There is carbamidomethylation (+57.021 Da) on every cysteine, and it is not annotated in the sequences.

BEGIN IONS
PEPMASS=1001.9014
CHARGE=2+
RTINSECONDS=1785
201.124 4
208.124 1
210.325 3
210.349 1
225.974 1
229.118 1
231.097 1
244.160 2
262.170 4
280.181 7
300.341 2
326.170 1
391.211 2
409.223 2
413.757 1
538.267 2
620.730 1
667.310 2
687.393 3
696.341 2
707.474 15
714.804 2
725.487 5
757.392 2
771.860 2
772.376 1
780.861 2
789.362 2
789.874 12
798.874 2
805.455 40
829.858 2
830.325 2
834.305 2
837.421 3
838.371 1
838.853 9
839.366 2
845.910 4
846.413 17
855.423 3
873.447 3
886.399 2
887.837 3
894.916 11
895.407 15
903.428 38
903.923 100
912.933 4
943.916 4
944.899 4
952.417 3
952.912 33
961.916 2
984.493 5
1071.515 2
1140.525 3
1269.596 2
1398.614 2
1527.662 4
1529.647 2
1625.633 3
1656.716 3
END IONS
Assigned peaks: 280.181 [y2 +EK[Label:2H(4)]], 409.223 [y3 +E], 538.267 [y4 +E], 667.310 [y5 +E], 834.305 [y6 +S[Phospho]], 887.837 [y14++], 229.118 [b2 +DL], 326.170 [b3 +P], 687.393 [b6 +AQR[Label:13C(6)]], 873.447 [b8 +GE], 262.170 [y2-H2O], 391.211 [y3-H2O], 830.325 [y13-H2O++], 838.853 [y14-H3PO4++], 895.407 [y15-H3PO4++], 984.493 [b9-H2O], 1071.515 [b10-H3PO4], 1625.633 [b14-H3PO4], 201.124 [a2], 952.912 [precursor-H3PO4++]
Proposed sequence: DLPAQR[Label:13C(6)]GEES[Phospho]S[Phospho]EEEEK[Label:2H(4)]
Match probability: 0.99
Alternatives: none found
Mods: a heavy SILAC label on R6, phosphorylation on S10, phosphorylation on S11 and a SILAC label on K16 | Molecular formula: C67[13C]6H115[2H]4N21O40P2 | Theoretical neutral mass: 2001.7851 Da | Explained intensity: 25% | Bond coverage: 9 of 15 | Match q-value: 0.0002 | Source protein: HIRA-interacting protein 3 (HIRIP3, Q9BW71) | Species: Homo sapiens | Observed mass: 2001.788 Da

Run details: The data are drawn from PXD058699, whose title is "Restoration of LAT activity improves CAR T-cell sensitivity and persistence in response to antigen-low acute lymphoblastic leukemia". The material is from Homo sapiens. The sample: strain: Jurkat (CD22BBz CAR clone) co-incubated with NALM6; material: cells; time: 15 min co-incubation; extract: phosphopeptides (TiO2 and Fe-NTA enrichment); fraction: high pH fraction 6. Proteolysis was carried out with trypsin. The spectra come from Q Exactive HF-X, and fragmentation was by HCD.